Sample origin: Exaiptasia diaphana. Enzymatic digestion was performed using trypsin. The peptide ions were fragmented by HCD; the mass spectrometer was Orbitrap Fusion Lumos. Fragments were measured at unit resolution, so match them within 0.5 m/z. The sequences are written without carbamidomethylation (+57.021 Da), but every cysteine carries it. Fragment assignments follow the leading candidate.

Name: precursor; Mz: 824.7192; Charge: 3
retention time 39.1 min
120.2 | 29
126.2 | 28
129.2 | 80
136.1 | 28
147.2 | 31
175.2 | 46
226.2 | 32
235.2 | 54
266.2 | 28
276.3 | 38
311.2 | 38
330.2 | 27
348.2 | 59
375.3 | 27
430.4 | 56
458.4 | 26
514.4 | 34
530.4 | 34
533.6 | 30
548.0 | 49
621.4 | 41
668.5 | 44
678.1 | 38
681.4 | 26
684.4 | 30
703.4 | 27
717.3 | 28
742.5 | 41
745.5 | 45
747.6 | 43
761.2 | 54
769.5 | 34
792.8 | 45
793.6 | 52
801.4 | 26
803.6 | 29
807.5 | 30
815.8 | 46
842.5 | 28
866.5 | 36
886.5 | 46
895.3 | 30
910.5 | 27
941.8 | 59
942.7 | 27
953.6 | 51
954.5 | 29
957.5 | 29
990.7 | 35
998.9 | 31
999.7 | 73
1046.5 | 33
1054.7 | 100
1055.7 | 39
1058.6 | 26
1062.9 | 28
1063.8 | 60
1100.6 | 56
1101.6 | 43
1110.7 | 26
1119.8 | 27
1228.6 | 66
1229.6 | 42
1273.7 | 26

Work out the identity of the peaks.
y(1) 175.2
y(4) 430.4
y(8) 866.5
y(9) 953.6
y(10) 1100.6
y(11) 1228.6
y(13)^2+ 747.6
y(17)^2+ 941.8
y(18)^2+ 998.9
y(19)^2+ 1062.9
y(20)^2+ 1119.8
b(2) 235.2
b(3) 348.2
y(20)-18^2+ 1110.7
b(3)-18 330.2
b(4)-18 or b(12)^3+ 458.4
imm(F) 120.2
y(9) iso1 954.5
y(10) iso1 1101.6
y(11) iso1 1229.6

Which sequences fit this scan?
M(+15.99)SIQDTESAHKQFSSSFDLAAR, probability 0.99

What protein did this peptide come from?
Uncharacterized protein (A0A913Y2K7), residues 37 to 58.

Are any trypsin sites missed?
The enzyme failed to cut after K11, giving a count of 1.

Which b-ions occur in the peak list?
b2 and b3.